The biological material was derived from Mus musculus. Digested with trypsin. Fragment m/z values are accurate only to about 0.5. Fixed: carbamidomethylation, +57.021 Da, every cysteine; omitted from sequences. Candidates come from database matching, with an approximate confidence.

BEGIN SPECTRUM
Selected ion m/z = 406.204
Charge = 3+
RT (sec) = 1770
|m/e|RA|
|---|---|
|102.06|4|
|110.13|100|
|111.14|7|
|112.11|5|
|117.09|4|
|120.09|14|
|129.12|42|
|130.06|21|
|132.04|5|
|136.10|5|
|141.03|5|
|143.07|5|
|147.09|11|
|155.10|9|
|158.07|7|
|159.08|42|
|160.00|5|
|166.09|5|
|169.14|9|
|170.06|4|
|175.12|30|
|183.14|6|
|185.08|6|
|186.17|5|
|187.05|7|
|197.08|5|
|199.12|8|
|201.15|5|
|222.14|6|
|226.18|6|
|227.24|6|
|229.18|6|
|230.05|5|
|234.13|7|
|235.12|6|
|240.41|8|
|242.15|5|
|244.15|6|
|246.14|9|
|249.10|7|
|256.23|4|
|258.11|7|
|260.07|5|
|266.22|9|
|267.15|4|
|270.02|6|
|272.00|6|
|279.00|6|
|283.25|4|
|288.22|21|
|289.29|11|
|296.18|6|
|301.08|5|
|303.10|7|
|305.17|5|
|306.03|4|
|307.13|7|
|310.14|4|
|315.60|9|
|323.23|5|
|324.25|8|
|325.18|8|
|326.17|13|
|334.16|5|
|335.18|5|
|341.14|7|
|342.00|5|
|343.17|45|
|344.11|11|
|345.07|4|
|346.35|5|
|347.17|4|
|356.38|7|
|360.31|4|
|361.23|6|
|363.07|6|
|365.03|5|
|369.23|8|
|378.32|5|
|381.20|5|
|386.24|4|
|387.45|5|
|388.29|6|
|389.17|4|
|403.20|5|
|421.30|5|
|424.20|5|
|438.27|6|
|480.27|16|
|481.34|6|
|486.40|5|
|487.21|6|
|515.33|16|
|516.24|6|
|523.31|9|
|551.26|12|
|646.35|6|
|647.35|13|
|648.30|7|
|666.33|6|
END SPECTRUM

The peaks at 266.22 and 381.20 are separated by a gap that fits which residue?
They sit 114.98 apart, and that matches aspartate (D) (residue mass 115.03).

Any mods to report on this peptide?
No modifications to list.

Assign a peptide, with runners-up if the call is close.
1. HQDGLWHPAR (prob. 0.99)

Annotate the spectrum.
110.13 [immonium H]; 159.08 [immonium W]; 175.12 [y1]; 246.14 [y2]; 266.22 [b2]; 326.17 [y3-NH3]; 343.17 [y3]; 381.20 [b3]; 480.27 [y4]; 481.34 [y4 M+1]; 551.26 [b5]; 666.33 [y5]

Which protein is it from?
Zinc finger CCCH-type with G patch domain-containing protein (Zgpat, Q8VDM1), residues 227 to 236.

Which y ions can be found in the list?
y1, y2, y3, y4 and y5.